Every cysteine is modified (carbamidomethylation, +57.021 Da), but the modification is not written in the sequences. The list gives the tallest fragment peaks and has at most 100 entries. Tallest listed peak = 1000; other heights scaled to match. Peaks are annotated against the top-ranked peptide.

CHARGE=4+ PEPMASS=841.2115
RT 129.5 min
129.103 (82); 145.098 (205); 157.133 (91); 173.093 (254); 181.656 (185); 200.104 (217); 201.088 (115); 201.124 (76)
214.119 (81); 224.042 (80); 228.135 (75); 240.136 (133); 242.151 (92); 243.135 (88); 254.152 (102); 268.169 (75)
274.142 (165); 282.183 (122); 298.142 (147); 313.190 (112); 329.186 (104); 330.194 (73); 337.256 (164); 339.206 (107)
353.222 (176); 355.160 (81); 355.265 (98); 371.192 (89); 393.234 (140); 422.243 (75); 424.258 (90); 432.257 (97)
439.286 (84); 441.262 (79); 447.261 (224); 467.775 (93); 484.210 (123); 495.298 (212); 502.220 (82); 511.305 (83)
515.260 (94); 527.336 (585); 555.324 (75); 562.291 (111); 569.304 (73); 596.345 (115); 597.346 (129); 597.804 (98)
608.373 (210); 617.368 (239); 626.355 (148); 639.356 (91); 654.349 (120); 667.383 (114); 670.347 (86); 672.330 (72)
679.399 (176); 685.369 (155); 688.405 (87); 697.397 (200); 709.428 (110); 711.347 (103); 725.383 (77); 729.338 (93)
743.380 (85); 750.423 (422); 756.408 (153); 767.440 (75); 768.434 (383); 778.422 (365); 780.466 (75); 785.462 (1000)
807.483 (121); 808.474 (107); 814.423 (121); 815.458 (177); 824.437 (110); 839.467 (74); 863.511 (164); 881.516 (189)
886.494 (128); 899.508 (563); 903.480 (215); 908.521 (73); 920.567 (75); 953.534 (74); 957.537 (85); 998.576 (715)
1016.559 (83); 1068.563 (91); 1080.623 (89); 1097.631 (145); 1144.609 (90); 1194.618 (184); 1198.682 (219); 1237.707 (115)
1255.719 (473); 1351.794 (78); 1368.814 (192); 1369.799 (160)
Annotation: y_1-H2O+ at 129.103, a_2+ at 145.098, b_2+ at 173.093, AQ internal at 200.104, EA internal at 201.088, y_2-NH3+ at 201.124, VN internal at 214.119, QL internal at 242.151, LE internal at 243.135, b_3+ at 274.142, PLA internal at 282.183, IAQ internal at 313.190, y_3-NH3+ at 329.186, PAGL internal at 339.206, PLAA internal at 353.222, b_4+ at 371.192, y_8++ at 393.234, PLAAA internal at 424.258, y_4+ at 447.261, PLAAAA internal at 495.298, b_6+ at 555.324, y_6+ at 617.368, b_7+ at 626.355, y_7+ at 688.405, b_8+ at 697.397, b_9-H2O+ at 750.423, y_8-H2O+ at 767.440, b_9+ at 768.434, y_8+ at 785.462, b_10-H2O+ at 863.511, b_10+ at 881.516, y_9+ at 899.508, y_10+ at 998.576, b_12+ at 1080.623, y_11+ at 1097.631, y_12+ at 1198.682, y_13-H2O+ at 1237.707, y_13+ at 1255.719, y_14-NH3+ at 1351.794, y_14+ at 1368.814
Sequence: TATPLAAAAIAQLEAEGVDTVIGTVVNPAGLTQAK
Confidence: secure
Other candidates: nothing close
Intensity explained: 53%
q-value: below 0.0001
From protein: Probable glutamine synthetase GlnA3 (Glutamine synthase) (GS-I) (glnA3, O07752)
Position in protein: 2-36
Observed mass: 3360.817 Da
Stretches of unproven order: T1-A2, L5-A6, A11-Q12, L13-V21, G30-L31, T32-K35

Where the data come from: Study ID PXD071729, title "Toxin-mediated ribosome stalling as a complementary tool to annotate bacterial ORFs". The sample material stems from Mycobacterium tuberculosis H37Rv. The study uses induction of the ribosome-stalling toxin VapC4 in Mycobacterium tuberculosis to find newly synthesized proteins and help annotate open reading frames. A vapC4 expression plasmid was induced (or not) with anhydrotetracycline in a parental strain and a vapBC4 deletion strain, and nascent proteins were labelled and enriched. Digested with trypsin. Mass spectrometer: Orbitrap Eclipse.